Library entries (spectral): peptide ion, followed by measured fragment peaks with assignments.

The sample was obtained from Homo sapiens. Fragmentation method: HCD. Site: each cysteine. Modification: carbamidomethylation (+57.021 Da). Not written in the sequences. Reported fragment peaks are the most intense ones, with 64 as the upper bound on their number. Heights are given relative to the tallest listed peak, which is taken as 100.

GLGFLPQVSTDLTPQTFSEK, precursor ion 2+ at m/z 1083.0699
<peaks>
120.082:17.7 <F immonium>
171.114:12.4 <b2>
177.104:5.5 <int. GF-CO>
198.125:3.2 <int. PQ-CO>
205.099:3.3 <int. GF>
215.141:4.5 <int. LT>
226.121:55.0 <int. PQ>
228.136:18.1 <b3>
239.176:3.4
243.135:22.0
273.162:16.9
294.955:5.1
296.200:4.5
318.183:6.2 <int. LGF>
325.190:25.9 <int. PQV>
330.183:3.2
347.211:49.2 <a4>
363.190:16.9 <y3>
375.205:55.0 <b4>
386.247:17.5
412.223:3.3 <int. PQVS>
415.271:10.7
443.269:17.5
460.295:85.2 <a5>
488.291:28.5 <b5>
510.255:5.3 <y4>
611.307:16.6 <y5>
628.294:16.0 <int. PQVSTD>
670.913:3.2
699.383:5.2
741.387:4.8
774.444:3.5
784.476:4.1 <a8>
795.451:4.3 <b8-NH3>
812.466:12.9 <b8>
821.412:4.6
824.425:5.7
830.418:4.5 <y15-H2O 2+>
830.919:5.6 <y15-NH3 2+>
836.421:100.0 <y7>
839.427:75.4 <y15 2+>
853.440:3.6
895.968:4.7 <y16 2+>
896.463:13.2
937.474:35.5 <y8>
1050.552:27.9 <y9>
1138.487:3.3
1154.547:15.7
1165.589:5.4 <y10>
1166.577:4.6
1260.478:3.3
1266.628:16.7 <y11>
1283.584:10.9
1284.598:11.4
1353.664:70.1 <y12>
1438.647:3.7
1446.633:19.2
1452.729:34.6 <y13>
1454.698:4.2
1594.721:5.3
1659.842:4.1 <y15-H2O>
1677.854:81.0 <y15>
1680.743:5.5
1791.955:5.0
</peaks>
How sure: 99%

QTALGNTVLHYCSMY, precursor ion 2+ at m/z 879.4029
<peaks>
136.076:53.0 <Y immonium>
140.071:31.0
182.081:27.5 <y1>
184.108:13.6
185.092:38.8
191.085:30.8 <int. SM-CO>
195.076:9.2
202.118:26.5 <a2>
212.102:59.5 <b2-H2O>
213.087:24.3 <b2-NH3>
219.080:27.6 <int. SM>
230.113:100.0 <b2>
242.150:11.1 <int. ALG>
265.128:12.1
266.113:25.3
283.140:63.7 <b3-H2O>
301.153:86.2 <b3>
313.121:36.1 <y2>
320.125:9.9
324.100:9.9 <int. YC>
369.213:45.4
396.222:27.5 <b4-H2O>
397.209:34.3 <b4-NH3>
411.132:12.2 <int. YCS>
454.228:11.0 <b5-NH3>
509.277:10.6 <b10-H2O 2+>
560.179:9.8 <y4>
622.331:11.6
623.331:11.7
651.313:15.5
669.326:39.3 <b7-NH3>
705.338:42.8
706.325:28.5
714.334:23.3 <b13-H2O 2+>
723.369:10.4
728.363:10.2
767.400:27.3 <b8-H2O>
770.855:15.4
771.353:25.9
785.389:26.8
815.894:9.0
860.302:69.9 <y6>
870.388:55.7 <prec-H2O 2+>
870.906:49.9 <prec-NH3 2+>
873.433:10.6
898.470:12.1
973.390:33.6 <y7>
974.406:11.4
1017.544:14.6 <b10-H2O>
1019.525:11.8
1072.463:11.7 <y8>
1119.568:9.7
1173.505:31.0 <y9>
1287.563:23.1 <y10>
1327.549:10.6 <y11-NH3>
1341.625:27.7 <b12-NH3>
1344.560:56.4 <y11>
1345.557:56.7 <y11 isotope>
1346.584:15.6
1428.655:11.5 <b13-NH3>
1429.652:14.3 <b13-NH3 isotope>
1457.670:28.4 <y12>
1459.664:12.8
1528.691:38.6 <y13>
</peaks>
How sure: 99%

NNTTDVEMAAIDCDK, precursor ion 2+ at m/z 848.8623
<peaks>
126.058:15.4
127.313:16.6
132.664:18.9
142.742:18.9
195.846:15.0
212.066:25.1 <b2-NH3>
229.093:88.3 <b2>
262.139:20.8 <y2>
422.172:35.2 <y3>
537.198:96.7 <y4>
572.471:18.1
650.278:22.0 <y5>
656.644:19.4
721.320:66.5 <y6>
792.352:92.6 <y7>
923.385:58.4 <y8>
1052.432:100.0 <y9>
1266.529:69.4 <y11>
1367.552:34.4
1368.577:72.6
1619.133:22.1
</peaks>
How sure: 99%